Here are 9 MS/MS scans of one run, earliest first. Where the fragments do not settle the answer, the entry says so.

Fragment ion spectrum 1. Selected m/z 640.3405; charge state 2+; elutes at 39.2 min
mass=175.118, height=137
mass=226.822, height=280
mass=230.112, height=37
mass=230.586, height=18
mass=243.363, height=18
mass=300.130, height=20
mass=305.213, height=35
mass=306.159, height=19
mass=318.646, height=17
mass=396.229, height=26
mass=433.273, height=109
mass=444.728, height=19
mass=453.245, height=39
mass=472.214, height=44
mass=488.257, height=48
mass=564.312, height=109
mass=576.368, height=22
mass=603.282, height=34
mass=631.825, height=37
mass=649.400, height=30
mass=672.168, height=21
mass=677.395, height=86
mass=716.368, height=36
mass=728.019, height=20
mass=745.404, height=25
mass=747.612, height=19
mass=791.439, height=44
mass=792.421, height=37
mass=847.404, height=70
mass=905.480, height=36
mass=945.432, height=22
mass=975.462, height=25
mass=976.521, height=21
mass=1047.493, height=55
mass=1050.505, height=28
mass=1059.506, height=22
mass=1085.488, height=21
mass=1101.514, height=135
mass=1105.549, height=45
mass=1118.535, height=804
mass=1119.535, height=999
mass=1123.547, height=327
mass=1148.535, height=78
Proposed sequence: (tmtpro)-QMLNNAQ(deam)R [0.99]
Modifications: a TMTpro tag on the N-terminus and deamidation on Q7
Explained intensity: 22%
Bond coverage: 7 of 7
Annotated peaks: 175.118 [y1], 433.273 [b1], 564.312 [b2], 677.395 [b3], 847.404 [y7], 1105.549 [b7], 472.214 [y4-NH3], 791.439 [b4], 631.825 [precursor-NH3++], 905.480 [b5], 716.368 [y6], 305.213 [tag ion], 603.282 [y5], 649.400 [a3], 976.521 [b6], 300.130 [internal NNA]

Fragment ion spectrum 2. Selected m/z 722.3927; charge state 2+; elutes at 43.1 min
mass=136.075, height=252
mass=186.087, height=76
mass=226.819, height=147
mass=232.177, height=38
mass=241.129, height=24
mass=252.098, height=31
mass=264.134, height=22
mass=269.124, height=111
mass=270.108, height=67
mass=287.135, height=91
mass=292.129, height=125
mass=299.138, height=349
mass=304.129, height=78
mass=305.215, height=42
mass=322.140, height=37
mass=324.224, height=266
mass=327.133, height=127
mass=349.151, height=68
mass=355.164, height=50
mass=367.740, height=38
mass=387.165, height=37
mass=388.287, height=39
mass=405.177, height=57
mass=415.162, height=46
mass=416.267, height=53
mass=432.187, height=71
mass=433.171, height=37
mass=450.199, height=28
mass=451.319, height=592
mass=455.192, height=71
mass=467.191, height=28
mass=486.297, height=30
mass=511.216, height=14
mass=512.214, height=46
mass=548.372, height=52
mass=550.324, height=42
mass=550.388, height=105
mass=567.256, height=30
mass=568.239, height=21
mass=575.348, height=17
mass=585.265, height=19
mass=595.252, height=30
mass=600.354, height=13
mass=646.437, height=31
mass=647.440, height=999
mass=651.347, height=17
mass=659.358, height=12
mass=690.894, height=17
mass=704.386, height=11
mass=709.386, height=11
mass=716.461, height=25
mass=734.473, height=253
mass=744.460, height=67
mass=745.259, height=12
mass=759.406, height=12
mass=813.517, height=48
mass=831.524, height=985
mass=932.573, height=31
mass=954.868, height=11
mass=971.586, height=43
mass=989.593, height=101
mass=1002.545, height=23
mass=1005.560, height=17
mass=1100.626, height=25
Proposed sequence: YYQGTPSPVK(tmtpro) [0.99]
Modifications: a TMTpro tag on K10
Explained intensity: 76%
Bond coverage: 8 of 9
Annotated peaks: 647.440 [y3], 831.524 [y5], 451.319 [y1], 299.138 [a2], 734.473 [y4], 136.075 [immonium Y], 327.133 [b2], 292.129 [internal YQ], 269.124 [internal QGT-H2O], 550.388 [y2], 989.593 [y7], 287.135 [internal QGT], 186.087 [internal QG], 455.192 [b3], 349.151 [internal YQG], 416.267 [y5++], 813.517 [y5-H2O], 512.214 [b4], 971.586 [y7-H2O], 305.215 [tag ion], 550.324 [y8-H2O++], 932.573 [y6], 595.252 [b5-H2O], 486.297 [y7-H2O++], 450.199 [internal YQGT], 716.461 [y4-H2O], 1100.626 [y8-NH3], 264.134 [internal YQ-CO]

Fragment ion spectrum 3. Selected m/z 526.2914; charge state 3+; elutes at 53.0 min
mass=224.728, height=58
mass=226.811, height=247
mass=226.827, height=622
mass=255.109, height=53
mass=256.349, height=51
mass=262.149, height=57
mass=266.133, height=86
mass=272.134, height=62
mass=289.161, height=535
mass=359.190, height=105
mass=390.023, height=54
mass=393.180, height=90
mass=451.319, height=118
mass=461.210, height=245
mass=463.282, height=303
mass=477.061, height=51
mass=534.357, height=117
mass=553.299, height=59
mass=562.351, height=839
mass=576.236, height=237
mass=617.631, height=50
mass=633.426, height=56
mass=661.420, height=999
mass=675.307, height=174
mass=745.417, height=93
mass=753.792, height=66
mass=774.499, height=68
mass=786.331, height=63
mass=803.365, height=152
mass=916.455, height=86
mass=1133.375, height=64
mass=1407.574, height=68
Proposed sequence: (tmtpro)-SAVVIQVDGN(deam)NR [0.99]
Modifications: a TMTpro tag on the N-terminus and deamidation on N10
Explained intensity: 68%
Bond coverage: 8 of 11
Annotated peaks: 661.420 [b4], 562.351 [b3], 289.161 [y2], 463.282 [b2], 461.210 [y4], 576.236 [y5], 675.307 [y6], 803.365 [y7], 534.357 [a3], 393.180 [y7-H2O++], 916.455 [y8], 774.499 [b5], 786.331 [y7-NH3], 272.134 [y2-NH3], 633.426 [a4]

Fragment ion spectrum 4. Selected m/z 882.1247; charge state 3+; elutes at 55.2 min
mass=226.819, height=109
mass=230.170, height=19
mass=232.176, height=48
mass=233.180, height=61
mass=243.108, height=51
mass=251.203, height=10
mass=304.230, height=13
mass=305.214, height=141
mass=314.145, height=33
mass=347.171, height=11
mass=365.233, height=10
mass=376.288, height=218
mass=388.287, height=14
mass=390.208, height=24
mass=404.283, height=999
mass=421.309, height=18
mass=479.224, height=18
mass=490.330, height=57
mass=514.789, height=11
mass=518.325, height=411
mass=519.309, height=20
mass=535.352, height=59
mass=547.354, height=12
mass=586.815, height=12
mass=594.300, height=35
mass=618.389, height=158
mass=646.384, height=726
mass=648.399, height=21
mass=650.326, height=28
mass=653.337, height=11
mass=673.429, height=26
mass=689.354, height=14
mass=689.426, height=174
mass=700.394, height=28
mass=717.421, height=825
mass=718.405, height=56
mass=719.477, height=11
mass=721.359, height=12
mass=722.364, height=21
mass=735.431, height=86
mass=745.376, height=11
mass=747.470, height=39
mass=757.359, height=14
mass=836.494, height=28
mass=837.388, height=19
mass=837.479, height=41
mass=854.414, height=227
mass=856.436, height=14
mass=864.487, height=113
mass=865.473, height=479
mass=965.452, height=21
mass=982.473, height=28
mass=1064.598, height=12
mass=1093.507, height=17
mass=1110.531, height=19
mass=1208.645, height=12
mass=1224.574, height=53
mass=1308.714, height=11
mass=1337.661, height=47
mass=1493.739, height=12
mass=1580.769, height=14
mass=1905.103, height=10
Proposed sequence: GK(tmtpro)GTVSTESGVLNQQPYGFNTR [0.90]
Modifications: a TMTpro tag on K2
Explained intensity: 14%
Bond coverage: 15 of 21
Annotated peaks: 854.414 [y7], 305.214 [tag ion], 490.330 [b2], 1224.574 [y10], 1337.661 [y11], 747.470 [b5], 594.300 [y5], 982.473 [y8], 390.208 [y3], 965.452 [y8-NH3], 648.399 [b4], 1110.531 [y9], 837.388 [y7-NH3], 1093.507 [y9-NH3], 757.359 [y6], 1580.769 [y14], 547.354 [b3], 1493.739 [y13], 1064.598 [b8], 1208.645 [b10], 719.477 [a5], 365.233 [b5-H2O++]

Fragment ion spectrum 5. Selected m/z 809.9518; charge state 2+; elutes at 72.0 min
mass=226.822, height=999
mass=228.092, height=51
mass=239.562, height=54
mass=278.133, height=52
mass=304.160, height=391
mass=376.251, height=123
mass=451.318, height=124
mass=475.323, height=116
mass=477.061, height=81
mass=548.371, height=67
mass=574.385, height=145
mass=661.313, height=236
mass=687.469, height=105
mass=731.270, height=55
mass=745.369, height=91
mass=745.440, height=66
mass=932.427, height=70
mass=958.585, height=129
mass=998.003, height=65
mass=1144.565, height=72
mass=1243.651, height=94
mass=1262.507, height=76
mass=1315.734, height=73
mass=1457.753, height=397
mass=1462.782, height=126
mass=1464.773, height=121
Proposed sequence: (tmtpro)-AVVLGVDIEN(deam)ER [0.99]
Modifications: a TMTpro tag on the N-terminus and deamidation on N10
Explained intensity: 37%
Bond coverage: 6 of 11
Annotated peaks: 304.160 [y2], 661.313 [y5], 574.385 [b3], 958.585 [b7], 376.251 [b1], 475.323 [b2], 687.469 [b4], 1243.651 [y11], 1315.734 [b10], 932.427 [y8]

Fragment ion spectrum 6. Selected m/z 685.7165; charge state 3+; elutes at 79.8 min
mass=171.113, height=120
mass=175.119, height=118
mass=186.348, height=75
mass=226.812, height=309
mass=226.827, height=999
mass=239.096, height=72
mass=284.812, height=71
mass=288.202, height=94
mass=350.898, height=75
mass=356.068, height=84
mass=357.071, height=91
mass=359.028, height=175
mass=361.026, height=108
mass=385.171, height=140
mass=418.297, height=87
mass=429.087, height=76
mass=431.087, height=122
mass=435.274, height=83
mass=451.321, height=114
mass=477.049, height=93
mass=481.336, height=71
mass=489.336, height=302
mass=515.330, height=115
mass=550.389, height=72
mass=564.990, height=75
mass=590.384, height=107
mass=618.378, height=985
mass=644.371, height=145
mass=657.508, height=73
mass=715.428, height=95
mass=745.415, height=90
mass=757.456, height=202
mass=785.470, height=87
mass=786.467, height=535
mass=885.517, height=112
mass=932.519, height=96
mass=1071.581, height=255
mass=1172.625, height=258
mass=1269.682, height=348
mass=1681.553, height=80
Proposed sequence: (tmtpro)-LAEPAPTGEQLQ(deam)NILR [0.95]
Modifications: a TMTpro tag on the N-terminus and deamidation on Q12
Explained intensity: 54%
Bond coverage: 13 of 15
Annotated peaks: 618.378 [b3], 786.467 [b5], 1269.682 [y11], 489.336 [b2], 1172.625 [y10], 1071.581 [y9], 757.456 [y6], 644.371 [y5], 385.171 [internal PTGE], 175.119 [y1], 515.330 [y4], 885.517 [y7], 590.384 [a3], 715.428 [b4], 288.202 [y2], 418.297 [b1]

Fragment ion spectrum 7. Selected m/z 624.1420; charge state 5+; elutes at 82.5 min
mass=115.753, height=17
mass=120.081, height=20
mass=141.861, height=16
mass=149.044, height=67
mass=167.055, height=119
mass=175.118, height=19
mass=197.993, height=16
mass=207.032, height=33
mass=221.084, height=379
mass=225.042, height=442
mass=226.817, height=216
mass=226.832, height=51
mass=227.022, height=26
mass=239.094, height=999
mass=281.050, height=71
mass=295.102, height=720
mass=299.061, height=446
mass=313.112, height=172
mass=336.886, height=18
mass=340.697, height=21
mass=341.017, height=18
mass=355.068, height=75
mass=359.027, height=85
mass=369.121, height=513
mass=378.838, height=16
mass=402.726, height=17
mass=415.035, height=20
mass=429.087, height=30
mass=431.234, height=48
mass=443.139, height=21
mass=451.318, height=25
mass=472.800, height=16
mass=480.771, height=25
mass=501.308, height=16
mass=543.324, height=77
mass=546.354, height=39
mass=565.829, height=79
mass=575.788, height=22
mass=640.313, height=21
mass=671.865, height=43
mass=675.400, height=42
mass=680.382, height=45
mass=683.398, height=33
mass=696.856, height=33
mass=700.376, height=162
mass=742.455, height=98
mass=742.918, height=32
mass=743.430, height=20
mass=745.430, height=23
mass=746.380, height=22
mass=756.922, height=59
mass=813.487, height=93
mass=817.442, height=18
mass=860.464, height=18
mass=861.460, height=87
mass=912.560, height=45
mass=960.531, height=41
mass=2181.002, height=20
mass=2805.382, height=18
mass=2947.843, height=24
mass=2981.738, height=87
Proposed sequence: (tmtpro)-RQEILGEPN(deam)GILVIEDFAHHPTAVR [0.85]
Modifications: a TMTpro tag on the N-terminus and deamidation on N9
Explained intensity: 13%
Bond coverage: 14 of 24
Annotated peaks: 700.376 [b10++], 813.487 [b4-H2O], 565.829 [b7++], 543.324 [y5], 756.922 [b11++], 680.382 [y6], 671.865 [b9++], 696.856 [y12++], 746.380 [y13++], 575.788 [y10++], 640.313 [y11++], 340.697 [y6++], 120.081 [immonium F], 175.118 [y1], 817.442 [y7], 472.800 [b5++], 501.308 [b6++]

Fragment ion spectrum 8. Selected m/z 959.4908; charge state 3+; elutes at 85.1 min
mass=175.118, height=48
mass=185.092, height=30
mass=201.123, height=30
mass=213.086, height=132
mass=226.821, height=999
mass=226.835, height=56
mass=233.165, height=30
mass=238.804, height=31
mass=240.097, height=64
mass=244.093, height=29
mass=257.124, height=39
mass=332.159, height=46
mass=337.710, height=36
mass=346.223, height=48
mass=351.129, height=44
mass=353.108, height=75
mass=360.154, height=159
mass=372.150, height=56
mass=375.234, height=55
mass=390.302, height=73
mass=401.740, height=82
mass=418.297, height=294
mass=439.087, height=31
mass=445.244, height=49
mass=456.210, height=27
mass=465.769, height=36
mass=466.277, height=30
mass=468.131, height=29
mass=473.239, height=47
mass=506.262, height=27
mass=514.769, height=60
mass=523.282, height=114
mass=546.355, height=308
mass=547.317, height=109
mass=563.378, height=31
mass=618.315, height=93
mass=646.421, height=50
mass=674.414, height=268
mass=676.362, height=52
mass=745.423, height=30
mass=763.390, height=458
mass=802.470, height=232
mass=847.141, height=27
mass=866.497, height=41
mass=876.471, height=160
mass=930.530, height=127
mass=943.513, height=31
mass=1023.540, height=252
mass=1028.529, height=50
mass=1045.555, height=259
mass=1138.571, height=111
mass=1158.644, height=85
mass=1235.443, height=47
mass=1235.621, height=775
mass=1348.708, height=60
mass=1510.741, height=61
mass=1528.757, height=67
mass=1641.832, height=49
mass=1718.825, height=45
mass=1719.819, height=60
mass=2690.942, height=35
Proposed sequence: (tmtpro)-IQQQQDIDN(-nh3)GTLPDFISETASIR [0.70]
Annotated peaks: 1235.621 [y11], 763.390 [y7], 546.355 [b2], 418.297 [b1], 674.414 [b3], 1045.555 [b6], 1023.540 [y9], 802.470 [b4], 876.471 [y8], 360.154 [internal PDF], 213.086 [internal PD], 930.530 [b5], 1138.571 [y10], 547.317 [y5], 618.315 [y11++], 1158.644 [b7], 390.302 [a1], 1528.757 [b11], 1510.741 [b11-H2O], 1348.708 [y12], 1719.819 [y16 M+1], 372.150 [internal QQD], 375.234 [y3], 676.362 [y6], 646.421 [a3], 1028.529 [b6-NH3], 1641.832 [b12], 175.118 [y1], 473.239 [internal LPDF], 1718.825 [y16], 257.124 [internal QQ], 185.092 [internal PD-CO], 201.123 [internal IS], 244.093 [internal QD]

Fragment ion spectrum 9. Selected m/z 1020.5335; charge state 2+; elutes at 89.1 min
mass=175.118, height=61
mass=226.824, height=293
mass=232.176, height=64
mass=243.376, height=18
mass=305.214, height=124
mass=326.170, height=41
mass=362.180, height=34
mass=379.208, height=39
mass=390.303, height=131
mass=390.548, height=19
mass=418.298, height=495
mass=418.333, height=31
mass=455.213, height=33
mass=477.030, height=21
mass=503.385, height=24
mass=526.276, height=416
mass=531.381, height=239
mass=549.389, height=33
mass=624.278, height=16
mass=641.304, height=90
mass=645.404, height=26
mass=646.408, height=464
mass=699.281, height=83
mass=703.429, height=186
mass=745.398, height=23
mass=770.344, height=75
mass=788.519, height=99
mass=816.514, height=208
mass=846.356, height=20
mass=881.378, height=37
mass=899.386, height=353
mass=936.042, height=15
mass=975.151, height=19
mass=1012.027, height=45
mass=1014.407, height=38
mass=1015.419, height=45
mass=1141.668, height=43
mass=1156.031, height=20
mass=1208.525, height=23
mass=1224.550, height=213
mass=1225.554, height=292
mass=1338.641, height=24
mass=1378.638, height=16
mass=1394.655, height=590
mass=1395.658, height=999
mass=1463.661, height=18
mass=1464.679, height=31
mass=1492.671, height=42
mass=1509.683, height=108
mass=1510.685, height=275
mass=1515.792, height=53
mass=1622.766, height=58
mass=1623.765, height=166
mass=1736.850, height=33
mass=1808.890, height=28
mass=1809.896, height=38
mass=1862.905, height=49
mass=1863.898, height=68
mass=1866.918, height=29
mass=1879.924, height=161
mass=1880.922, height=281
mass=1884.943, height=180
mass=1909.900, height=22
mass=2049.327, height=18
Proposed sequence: (tmtpro)-LLN(deam)GIPIDEEDFFGR [0.99]
Modifications: a TMTpro tag on the N-terminus and deamidation on N3
Explained intensity: 73%
Bond coverage: 12 of 14
Annotated peaks: 1395.658 [y12 M+1], 1394.655 [y12], 418.298 [b1], 646.408 [b3], 526.276 [y4], 899.386 [y7], 1225.554 [y10 M+1], 531.381 [b2], 1224.550 [y10], 816.514 [b5], 703.429 [b4], 390.303 [a1], 305.214 [tag ion], 1509.683 [y13], 788.519 [a5], 641.304 [y5], 699.281 [internal PIDEED], 770.344 [y6], 175.118 [y1], 1622.766 [y14], 1012.027 [precursor-NH3++], 1015.419 [y8 M+1], 1141.668 [b8], 326.170 [internal PID], 379.208 [y3], 1014.407 [y8], 881.378 [y7-H2O], 362.180 [y3-NH3], 455.213 [internal PIDE], 503.385 [a2], 624.278 [y5-NH3]

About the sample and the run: Digestion of the proteins employed trypsin. Data acquired on Orbitrap Fusion Lumos.